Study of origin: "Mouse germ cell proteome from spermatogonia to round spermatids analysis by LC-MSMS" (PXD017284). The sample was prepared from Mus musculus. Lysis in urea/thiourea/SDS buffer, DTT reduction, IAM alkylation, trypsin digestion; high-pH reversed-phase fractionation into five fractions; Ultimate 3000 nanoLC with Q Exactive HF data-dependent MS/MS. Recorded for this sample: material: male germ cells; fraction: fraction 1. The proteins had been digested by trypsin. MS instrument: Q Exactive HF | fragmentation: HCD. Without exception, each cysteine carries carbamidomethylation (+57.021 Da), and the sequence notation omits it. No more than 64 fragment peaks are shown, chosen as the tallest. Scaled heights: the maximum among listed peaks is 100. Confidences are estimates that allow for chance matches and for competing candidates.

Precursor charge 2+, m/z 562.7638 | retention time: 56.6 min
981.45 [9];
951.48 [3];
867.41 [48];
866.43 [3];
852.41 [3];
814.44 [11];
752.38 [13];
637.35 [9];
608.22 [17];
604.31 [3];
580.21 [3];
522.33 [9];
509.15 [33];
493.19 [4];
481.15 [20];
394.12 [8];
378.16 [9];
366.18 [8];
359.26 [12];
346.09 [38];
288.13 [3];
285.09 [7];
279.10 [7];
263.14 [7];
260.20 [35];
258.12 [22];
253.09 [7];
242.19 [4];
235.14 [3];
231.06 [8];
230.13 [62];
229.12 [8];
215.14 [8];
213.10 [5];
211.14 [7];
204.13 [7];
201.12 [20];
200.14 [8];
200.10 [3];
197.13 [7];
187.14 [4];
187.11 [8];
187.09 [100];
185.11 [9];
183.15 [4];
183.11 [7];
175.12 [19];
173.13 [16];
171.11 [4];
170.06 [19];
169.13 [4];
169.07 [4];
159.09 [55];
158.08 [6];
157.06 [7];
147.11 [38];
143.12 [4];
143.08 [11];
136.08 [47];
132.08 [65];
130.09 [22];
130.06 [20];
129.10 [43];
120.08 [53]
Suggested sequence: AWDDDYVLK, 99%
PTMs: none
Elemental formula: C52H73N11O17
Mass error: -4.9 ppm
Share of listed intensity explained: 47%
Protein: E3 ubiquitin-protein ligase HECTD1 (Hectd1, Q69ZR2)
Species: Mus musculus
Order taken from the database: A1-W2
Labelled peaks: a2 = 230.13; W immonium = 159.09; y7 = 867.41; Y immonium = 136.08; y1-H2O = 129.10; int(DDD) = 346.09; y1 = 147.11; y2 = 260.20; int(DDDY) = 509.15; b2 = 258.12; y1-NH3 = 130.09; y6 = 752.38; y3 = 359.26; y4 = 522.33; int(DYV) = 378.16; y5 = 637.35; int(DDY) = 394.12; int(DDYV) = 493.19; y2-H2O = 242.19